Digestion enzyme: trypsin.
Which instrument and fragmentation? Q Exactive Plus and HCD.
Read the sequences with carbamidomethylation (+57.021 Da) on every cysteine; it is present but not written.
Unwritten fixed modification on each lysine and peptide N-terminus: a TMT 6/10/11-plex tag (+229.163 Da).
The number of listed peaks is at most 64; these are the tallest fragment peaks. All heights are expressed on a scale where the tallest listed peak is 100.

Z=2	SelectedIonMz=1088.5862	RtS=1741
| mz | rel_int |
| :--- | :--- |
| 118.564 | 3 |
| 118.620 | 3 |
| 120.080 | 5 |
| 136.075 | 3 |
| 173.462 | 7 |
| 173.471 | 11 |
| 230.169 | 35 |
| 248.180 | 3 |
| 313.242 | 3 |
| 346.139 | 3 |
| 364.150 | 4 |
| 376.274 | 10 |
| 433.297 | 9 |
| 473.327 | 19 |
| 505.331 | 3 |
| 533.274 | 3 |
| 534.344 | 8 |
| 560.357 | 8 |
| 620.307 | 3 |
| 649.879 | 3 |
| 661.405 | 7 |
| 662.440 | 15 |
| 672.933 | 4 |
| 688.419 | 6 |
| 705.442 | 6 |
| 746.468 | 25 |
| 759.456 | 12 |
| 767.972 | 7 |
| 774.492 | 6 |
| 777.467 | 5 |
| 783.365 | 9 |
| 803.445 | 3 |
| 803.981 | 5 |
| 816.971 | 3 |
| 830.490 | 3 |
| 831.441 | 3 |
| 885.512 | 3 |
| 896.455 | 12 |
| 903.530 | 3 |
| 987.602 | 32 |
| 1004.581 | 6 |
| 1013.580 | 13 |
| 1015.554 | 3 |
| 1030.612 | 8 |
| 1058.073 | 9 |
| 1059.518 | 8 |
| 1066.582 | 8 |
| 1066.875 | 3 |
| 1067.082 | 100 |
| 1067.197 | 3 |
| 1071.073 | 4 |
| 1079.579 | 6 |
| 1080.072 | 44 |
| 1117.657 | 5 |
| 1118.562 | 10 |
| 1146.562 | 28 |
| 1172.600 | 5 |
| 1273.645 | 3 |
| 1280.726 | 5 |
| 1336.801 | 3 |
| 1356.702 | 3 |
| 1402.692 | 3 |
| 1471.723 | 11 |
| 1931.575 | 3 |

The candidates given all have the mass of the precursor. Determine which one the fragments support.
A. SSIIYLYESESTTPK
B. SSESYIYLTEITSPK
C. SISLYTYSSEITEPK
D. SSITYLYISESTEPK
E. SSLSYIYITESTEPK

Candidate B, SSESYIYLTEITSPK. Matched b and y fragment ions: 2 for A, 17 for B, 2 for C, 2 for D and 2 for E.

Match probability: 0.99
Peak labels:
136.075 imm. Y
230.169 whole tag
376.274 y_1
473.327 y_2
533.274 b_3
560.357 y_3
620.307 b_4
661.405 y_4
774.492 y_5
783.365 b_5
885.512 y_6-H2O
896.455 b_6
903.530 y_6
1004.581 y_7
1059.518 b_7
1079.579 precursor-H2O++
1080.072 precursor-NH3++
1117.657 y_8
1172.600 b_8
1273.645 b_9
1280.726 y_9
1402.692 b_10